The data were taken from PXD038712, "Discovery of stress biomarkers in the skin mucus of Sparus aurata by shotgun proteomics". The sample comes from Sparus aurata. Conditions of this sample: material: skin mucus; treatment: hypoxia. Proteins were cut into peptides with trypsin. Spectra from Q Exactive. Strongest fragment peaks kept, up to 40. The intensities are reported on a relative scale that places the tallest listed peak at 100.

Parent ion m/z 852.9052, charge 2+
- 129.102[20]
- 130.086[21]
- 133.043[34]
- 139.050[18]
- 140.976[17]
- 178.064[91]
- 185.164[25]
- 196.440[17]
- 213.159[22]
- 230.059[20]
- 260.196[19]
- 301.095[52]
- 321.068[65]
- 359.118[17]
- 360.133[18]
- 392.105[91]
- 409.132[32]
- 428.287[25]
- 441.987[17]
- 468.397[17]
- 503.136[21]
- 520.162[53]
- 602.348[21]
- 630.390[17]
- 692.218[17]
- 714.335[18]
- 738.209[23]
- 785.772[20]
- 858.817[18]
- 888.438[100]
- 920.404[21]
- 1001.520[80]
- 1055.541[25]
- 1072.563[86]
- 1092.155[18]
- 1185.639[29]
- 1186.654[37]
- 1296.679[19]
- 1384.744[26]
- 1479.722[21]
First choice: C[Carbamidomethyl]C[Carbamidomethyl]AQLALGNDNEVLK (very high)
PTMs: carbamidomethylation on C1 and carbamidomethylation on C2; Formula: C69H117N21O25S2; Theoretical neutral mass: 1703.7971 Da; Precursor mass error: -0.7 ppm; Explained intensity: 61%; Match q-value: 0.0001; Protein match: Aspartate aminotransferase (GOT2, A0A671UCE4); Location: 106-120; Neutral mass: 1703.796 Da
Explained peaks: 129.102: y1-H2O; 130.086: y1-NH3; 133.043: a1; 185.164: internal VL-CO; 213.159: internal VL; 260.196: y2; 321.068: b2; 359.118: internal DNE; 360.133: internal C[Carbamidomethyl]AQ; 392.105: b3; 503.136: b4-NH3; 520.162: b4; 602.348: y5; 888.438: y8; 1001.520: y9; 1055.541: y10-NH3; 1072.563: y10; 1185.639: y11; 1296.679: y12-NH3; 1384.744: y13